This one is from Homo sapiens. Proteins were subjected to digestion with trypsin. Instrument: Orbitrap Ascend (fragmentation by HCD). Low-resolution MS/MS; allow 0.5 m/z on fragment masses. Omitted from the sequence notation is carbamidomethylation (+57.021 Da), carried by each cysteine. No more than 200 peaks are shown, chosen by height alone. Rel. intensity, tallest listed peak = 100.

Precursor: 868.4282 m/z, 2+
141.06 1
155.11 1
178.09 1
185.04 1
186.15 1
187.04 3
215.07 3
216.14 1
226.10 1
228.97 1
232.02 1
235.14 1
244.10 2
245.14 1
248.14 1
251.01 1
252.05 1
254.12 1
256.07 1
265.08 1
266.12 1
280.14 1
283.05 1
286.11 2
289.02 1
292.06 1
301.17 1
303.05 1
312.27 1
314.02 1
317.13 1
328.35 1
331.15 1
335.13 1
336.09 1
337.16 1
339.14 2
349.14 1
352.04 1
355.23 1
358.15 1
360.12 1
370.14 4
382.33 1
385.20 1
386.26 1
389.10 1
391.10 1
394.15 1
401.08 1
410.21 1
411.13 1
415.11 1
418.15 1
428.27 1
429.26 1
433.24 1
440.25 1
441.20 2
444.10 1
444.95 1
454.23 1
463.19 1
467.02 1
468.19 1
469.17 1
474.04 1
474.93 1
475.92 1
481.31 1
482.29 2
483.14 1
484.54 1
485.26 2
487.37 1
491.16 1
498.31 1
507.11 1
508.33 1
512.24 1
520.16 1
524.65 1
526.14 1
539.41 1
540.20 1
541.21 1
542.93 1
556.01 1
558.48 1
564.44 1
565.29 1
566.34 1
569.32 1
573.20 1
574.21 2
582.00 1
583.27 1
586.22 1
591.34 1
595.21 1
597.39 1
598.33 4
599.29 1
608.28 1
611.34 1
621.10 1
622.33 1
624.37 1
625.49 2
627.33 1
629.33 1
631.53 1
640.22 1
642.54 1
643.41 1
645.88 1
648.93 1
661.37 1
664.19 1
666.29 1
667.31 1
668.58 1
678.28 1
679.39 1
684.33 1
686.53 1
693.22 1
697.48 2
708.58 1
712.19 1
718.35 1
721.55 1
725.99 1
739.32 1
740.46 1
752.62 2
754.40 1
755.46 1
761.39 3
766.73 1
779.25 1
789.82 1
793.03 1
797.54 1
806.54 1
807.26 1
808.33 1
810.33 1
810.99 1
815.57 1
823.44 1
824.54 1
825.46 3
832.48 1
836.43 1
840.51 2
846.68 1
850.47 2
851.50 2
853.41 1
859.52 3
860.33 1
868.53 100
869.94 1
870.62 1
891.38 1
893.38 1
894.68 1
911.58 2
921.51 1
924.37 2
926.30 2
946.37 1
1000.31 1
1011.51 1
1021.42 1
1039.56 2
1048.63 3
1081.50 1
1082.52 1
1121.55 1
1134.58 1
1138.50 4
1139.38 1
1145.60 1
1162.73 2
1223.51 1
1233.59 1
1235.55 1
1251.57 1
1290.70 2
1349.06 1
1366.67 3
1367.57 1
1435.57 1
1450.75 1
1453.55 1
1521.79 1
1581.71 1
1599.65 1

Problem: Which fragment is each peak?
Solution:
* 155.11 = y1 +K[Label:13C(6)15N(2)]
* 283.05 = y2 +Q
* 370.14 = y3 +S
* 485.26 = y4 +D
* 598.33 = y5 +L
* 697.48 = y6 +V
* 810.33 = y7 +L
* 911.58 = y8 +T
* 1048.63 = y9 +H
* 1162.73 = y10 +N
* 1290.70 = y12 +GA
* 1450.75 = y13 +C
* 725.99 = y13 2+
* 1521.79 = y14 +A
* 761.39 = y14 2+
* 810.99 = y15 2+ +V
* 215.07 = b2 +DV
* 286.11 = b3 +A
* 574.21 = b6 +CGA
* 825.46 = b8 +NH
* 926.30 = b9 +T
* 1039.56 = b10 +L
* 1138.50 = b11 +V
* 1251.57 = b12 +L
* 1366.67 = b13 +D
* 1581.71 = b15 +SQ
* 428.27 = b4-H2O
* 808.33 = b8-NH3
* 1121.55 = b11-NH3
* 187.04 = a2
* 418.15 = a4
* 859.52 = precursor-H2O 2+
* 599.29 = y5 isotope
* 1139.38 = b11 isotope
* 1367.57 = b13 isotope

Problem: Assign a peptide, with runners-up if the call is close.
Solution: DVACGANHTLVLDSQK[Label:13C(6)15N(2)] (confidence 99%)

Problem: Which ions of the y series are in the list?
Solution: y1, y2, y3, y4, y5, y6, y7, y8, y9, y10, y12, y13, y14 and y15.

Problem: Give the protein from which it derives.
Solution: Protein RCC2 (RCC2, Q9P258), residues 334 to 349.